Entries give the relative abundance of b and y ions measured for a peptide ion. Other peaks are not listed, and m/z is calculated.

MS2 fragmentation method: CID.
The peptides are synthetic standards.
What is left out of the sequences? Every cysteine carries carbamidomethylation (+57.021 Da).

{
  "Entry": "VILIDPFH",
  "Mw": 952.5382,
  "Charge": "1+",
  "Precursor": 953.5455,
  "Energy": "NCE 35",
  "ms2": [[303.145,6.0,"y2"],[326.244,4.0,"b3"],[400.198,100.0,"y3"],[439.328,2.0,"b4"],[515.225,31.0,"y4"],[554.355,8.0,"b5"],[628.309,24.0,"y5"],[651.408,2.0,"b6"],[741.393,29.0,"y6"],[798.476,22.0,"b7"],[854.477,2.0,"y7"]]
}

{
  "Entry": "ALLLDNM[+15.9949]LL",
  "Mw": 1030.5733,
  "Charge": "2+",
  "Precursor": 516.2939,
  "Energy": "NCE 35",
  "ms2": [[185.128,8.0,"b2"],[245.186,15.0,"y2"],[298.213,33.0,"b3"],[392.221,9.0,"y3"],[411.297,48.0,"b4"],[506.264,76.0,"y4"],[526.324,29.0,"b5"],[621.291,54.0,"y5"],[640.366,2.0,"b6"],[734.375,29.0,"y6"],[787.402,51.0,"b7"],[847.459,11.0,"y7"],[900.486,100.0,"b8"]]
}

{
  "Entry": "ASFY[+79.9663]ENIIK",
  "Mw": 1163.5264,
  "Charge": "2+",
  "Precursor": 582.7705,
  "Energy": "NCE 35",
  "ms2": [[260.197,8.0,"y2"],[487.324,3.0,"y4"],[503.736,100.0,"y7++"],[547.252,21.0,"y8++"],[549.174,6.0,"b4"],[616.366,17.0,"y5"],[678.217,1.0,"b5"],[859.396,20.0,"y6"],[905.344,5.0,"b7"],[1006.465,14.0,"y7"],[1018.428,7.0,"b8"]]
}

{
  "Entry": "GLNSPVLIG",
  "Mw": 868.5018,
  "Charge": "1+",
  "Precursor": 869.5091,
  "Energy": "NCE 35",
  "ms2": [[498.329,7.0,"y5"],[568.309,4.0,"b6"],[585.361,3.0,"y6"],[681.393,21.0,"b7"],[699.404,1.0,"y7"],[794.477,100.0,"b8"]]
}

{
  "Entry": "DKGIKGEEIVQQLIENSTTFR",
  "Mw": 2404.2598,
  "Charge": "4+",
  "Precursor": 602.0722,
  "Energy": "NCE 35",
  "ms2": [[243.469,2.0,"b7+++"],[244.129,2.0,"b2"],[322.187,4.0,"y2"],[357.201,1.0,"b10+++"],[363.182,2.0,"y6++"],[399.887,3.0,"b11+++"],[414.235,2.0,"b4"],[423.235,8.0,"y3"],[427.704,4.0,"y7++"],[442.574,19.0,"b12+++"],[480.268,61.0,"b13+++"],[484.246,8.0,"y8++"],[485.764,3.0,"b9++"],[517.963,69.0,"b14+++"],[524.283,12.0,"y4"],[535.298,8.0,"b10++"],[540.788,3.0,"y9++"],[542.330,2.0,"b5"],[560.977,15.0,"b15+++"],[611.315,7.0,"y5"],[628.002,11.0,"b17+++"],[661.685,4.0,"b18+++"],[663.357,59.0,"b12++"],[664.685,15.0,"y17+++"],[695.367,4.0,"b19+++"],[702.379,2.0,"y18+++"],[718.381,2.0,"y12++"],[719.899,100.0,"b13++"],[721.387,23.0,"y19+++"],[725.358,17.0,"y6"],[728.394,1.0,"b7"],[744.390,2.0,"b20+++"],[764.085,1.0,"y20+++"],[774.923,2.0,"y13++"],[776.441,32.0,"b14++"],[839.444,2.0,"y14++"],[840.962,11.0,"b15++"],[854.400,29.0,"y7"],[857.436,1.0,"b8"],[897.983,5.0,"b16++"],[932.476,2.0,"y16++"],[941.499,1.0,"b17++"],[967.484,10.0,"y8"]]
}

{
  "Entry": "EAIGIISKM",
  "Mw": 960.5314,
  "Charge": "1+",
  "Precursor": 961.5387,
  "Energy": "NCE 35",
  "ms2": [[278.153,5.0,"y2"],[314.171,10.0,"b3"],[365.185,19.0,"y3"],[371.193,33.0,"b4"],[478.269,54.0,"y4"],[484.277,100.0,"b5"],[591.353,8.0,"y5"],[597.361,49.0,"b6"],[648.375,58.0,"y6"],[684.393,37.0,"b7"],[761.459,36.0,"y7"],[812.488,50.0,"b8"],[832.496,23.0,"y8"]]
}

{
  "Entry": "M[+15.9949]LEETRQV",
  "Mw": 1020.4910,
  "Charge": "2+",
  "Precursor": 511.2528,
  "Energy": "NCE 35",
  "ms2": [[246.145,6.0,"y2"],[261.127,37.0,"b2"],[388.684,4.0,"b6++"],[390.169,39.0,"b3"],[402.246,21.0,"y3"],[437.735,1.0,"y7++"],[452.713,75.0,"b7++"],[503.294,100.0,"y4"],[519.212,5.0,"b4"],[620.260,5.0,"b5"],[632.336,62.0,"y5"],[761.379,87.0,"y6"],[776.361,21.0,"b6"],[874.463,5.0,"y7"],[904.419,4.0,"b7"]]
}

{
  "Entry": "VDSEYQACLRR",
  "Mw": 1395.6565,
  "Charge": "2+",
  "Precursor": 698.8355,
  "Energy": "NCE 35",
  "ms2": [[483.751,11.0,"y7++"],[591.788,100.0,"y9++"],[649.301,1.0,"y10++"],[1222.552,3.0,"b10"]]
}

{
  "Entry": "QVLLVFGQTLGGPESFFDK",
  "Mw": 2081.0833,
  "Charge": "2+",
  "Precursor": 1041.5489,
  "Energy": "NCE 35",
  "ms2": [[341.218,4.0,"b3"],[409.208,17.0,"y3"],[454.302,6.0,"b4"],[548.769,1.0,"y10++"],[553.371,10.0,"b5"],[556.277,12.0,"y4"],[599.293,1.0,"y11++"],[643.309,19.0,"y5"],[663.322,2.0,"y12++"],[691.833,1.0,"y13++"],[700.439,9.0,"b6"],[757.461,5.0,"b7"],[765.367,4.0,"y14++"],[772.351,2.0,"y6"],[814.901,5.0,"y15++"],[869.404,25.0,"y7"],[871.443,6.0,"y16++"],[885.519,9.0,"b8"],[926.425,60.0,"y8"],[927.985,45.0,"y17++"],[977.520,11.0,"y18++"],[983.447,100.0,"y9"],[986.567,17.0,"b9"],[1096.531,24.0,"y10"],[1099.651,18.0,"b10"],[1156.672,20.0,"b11"],[1197.579,29.0,"y11"],[1213.694,9.0,"b12"],[1310.747,3.0,"b13"],[1325.637,8.0,"y12"],[1382.659,38.0,"y13"],[1439.789,7.0,"b14"],[1526.821,6.0,"b15"],[1529.727,40.0,"y14"],[1628.796,12.0,"y15"],[1673.890,7.0,"b16"],[1741.880,4.0,"y16"],[1820.958,5.0,"b17"],[1854.964,2.0,"y17"],[1935.985,3.0,"b18"]]
}

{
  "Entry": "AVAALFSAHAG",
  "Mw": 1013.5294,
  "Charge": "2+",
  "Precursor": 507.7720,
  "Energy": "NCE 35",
  "ms2": [[147.076,1.0,"y2"],[171.113,4.0,"b2"],[242.150,16.0,"b3"],[284.135,17.0,"y3"],[313.187,23.0,"b4"],[351.682,1.0,"y7++"],[355.172,21.0,"y4"],[422.719,6.0,"y9++"],[426.271,67.0,"b5"],[434.737,16.0,"b9++"],[442.204,60.0,"y5"],[470.256,49.0,"b10++"],[472.253,5.0,"y10++"],[573.340,45.0,"b6"],[589.273,100.0,"y6"],[660.372,15.0,"b7"],[702.357,43.0,"y7"],[731.409,10.0,"b8"],[773.394,36.0,"y8"],[844.431,13.0,"y9"],[868.468,20.0,"b9"]]
}